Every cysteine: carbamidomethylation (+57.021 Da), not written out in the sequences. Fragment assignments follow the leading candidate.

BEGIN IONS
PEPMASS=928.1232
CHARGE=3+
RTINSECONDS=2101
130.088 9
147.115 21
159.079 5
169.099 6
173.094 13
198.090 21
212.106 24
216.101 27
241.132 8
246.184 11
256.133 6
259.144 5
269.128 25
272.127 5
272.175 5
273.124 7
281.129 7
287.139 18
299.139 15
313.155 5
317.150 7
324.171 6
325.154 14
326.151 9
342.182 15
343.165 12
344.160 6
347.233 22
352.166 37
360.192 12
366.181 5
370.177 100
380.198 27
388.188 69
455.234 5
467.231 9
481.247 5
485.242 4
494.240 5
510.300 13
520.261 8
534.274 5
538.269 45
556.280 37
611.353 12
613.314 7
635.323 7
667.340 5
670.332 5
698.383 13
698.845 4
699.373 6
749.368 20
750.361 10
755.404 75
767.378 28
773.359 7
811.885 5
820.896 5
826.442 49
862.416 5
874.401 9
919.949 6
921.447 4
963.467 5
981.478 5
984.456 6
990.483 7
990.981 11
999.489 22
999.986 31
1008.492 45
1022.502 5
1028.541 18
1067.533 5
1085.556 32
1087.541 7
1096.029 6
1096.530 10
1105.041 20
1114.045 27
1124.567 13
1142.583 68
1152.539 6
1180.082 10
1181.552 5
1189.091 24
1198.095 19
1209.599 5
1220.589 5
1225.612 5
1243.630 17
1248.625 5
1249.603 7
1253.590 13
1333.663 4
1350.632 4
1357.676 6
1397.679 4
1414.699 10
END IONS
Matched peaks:
130.088: y1-NH3
147.115: y1
159.079: internal GT
169.099: internal PA
173.094: internal TA
198.090: b3-H2O
212.106: internal PN
216.101: b3
246.184: y2
256.133: internal PGT
259.144: a4
269.128: b4-H2O
273.124: internal TGN
287.139: b4
313.155: internal PGTG
317.150: internal TGGT
347.233: y3
360.192: a5
366.181: internal PNPG
370.177: b5-H2O
380.198: internal PAPN
388.188: b5
467.231: b6-H2O
485.242: b6
510.300: y4
534.274: y11-H2O 2+
538.269: b7-H2O
556.280: b7
611.353: y5
613.314: y13-H2O 2+
635.323: b8-H2O
670.332: y14-H2O 2+
698.383: y6
698.845: y15-H2O 2+
749.368: b9-H2O
755.404: y7
767.378: b9
826.442: y8
921.447: b11
999.489: y22-H2O 2+
999.986: y22-NH3 2+
1008.492: y22 2+
1022.502: b12
1028.541: y10
1085.556: y11
1105.041: y24-H2O 2+
1114.045: y24 2+
1124.567: y12-H2O
1142.583: y12
1189.091: y26-H2O 2+
1198.095: y26 2+
1225.612: y13-H2O
1243.630: y13
1249.603: b15-H2O
1357.676: y14
1397.679: y15-NH3
1414.699: y15
Top candidate: GGTATPAPNPGTGSTTGNTGGTTAGSTYTVK
Match probability: 99%
Precursor error: +15.2 ppm; Intensity explained: 77%; Backbone bonds with an ion: 22 of 30; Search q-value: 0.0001

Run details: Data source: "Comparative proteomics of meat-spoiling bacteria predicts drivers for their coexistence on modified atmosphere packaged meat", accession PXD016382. Experimental condition: material: bacterial cells; medium: meat simulation medium; time: exponential growth phase. The proteins underwent trypsin digestion. Instrument: Q Exactive HF-X, HCD.